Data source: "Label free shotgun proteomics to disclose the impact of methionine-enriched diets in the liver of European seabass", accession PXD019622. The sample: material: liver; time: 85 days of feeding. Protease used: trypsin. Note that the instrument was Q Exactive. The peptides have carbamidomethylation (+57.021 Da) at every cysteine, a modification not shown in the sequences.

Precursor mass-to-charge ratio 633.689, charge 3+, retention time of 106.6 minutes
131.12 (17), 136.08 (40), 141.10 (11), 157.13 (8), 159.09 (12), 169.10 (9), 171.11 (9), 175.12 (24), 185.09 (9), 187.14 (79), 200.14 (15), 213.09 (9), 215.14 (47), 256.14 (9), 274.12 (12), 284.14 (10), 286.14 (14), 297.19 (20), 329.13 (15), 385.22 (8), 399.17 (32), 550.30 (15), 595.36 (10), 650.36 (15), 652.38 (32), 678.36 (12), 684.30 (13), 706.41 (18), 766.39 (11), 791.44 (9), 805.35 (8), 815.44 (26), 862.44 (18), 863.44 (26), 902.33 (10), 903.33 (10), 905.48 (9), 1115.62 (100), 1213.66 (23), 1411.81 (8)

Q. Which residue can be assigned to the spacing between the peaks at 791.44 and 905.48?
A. The residue matching the gap of 114.04 is asparagine (N), residue mass 114.04.

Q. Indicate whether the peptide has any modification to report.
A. Modifications to report: none.

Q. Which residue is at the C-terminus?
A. R, that is, arginine.

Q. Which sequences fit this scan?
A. TLLCPAKPINLQFLDR (0.99)

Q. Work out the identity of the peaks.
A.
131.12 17 ?
136.08 40 ?
141.10 11 internal PA-CO
157.13 8 ?
159.09 12 ?
169.10 9 internal PA
171.11 9 ?
175.12 24 y1
185.09 9 ?
187.14 79 a2
200.14 15 internal AK
213.09 9 ?
215.14 47 b2
256.14 9 ?
274.12 12 internal LC
284.14 10 ?
286.14 14 ?
297.19 20 internal PAK
329.13 15 internal CPA
385.22 8 y3-H2O
399.17 32 ?
550.30 15 y4
595.36 10 ?
650.36 15 ?
652.38 32 ?
678.36 12 y5
684.30 13 ?
706.41 18 y12^2
766.39 11 ?
791.44 9 y6
805.35 8 ?
815.44 26 ?
862.44 18 ?
863.44 26 ?
902.33 10 ?
903.33 10 ?
905.48 9 y7
1115.62 100 y9
1213.66 23 ?
1411.81 8 y12
Further peaks fit a co-eluting peptide: IGDPWDPSTLYGPLHTK (3+), giving 171.11 b2 | 286.14 b3 | 595.36 y5 | 652.38 y6 | 684.30 b6 | 815.44 y7 | 1213.66 y11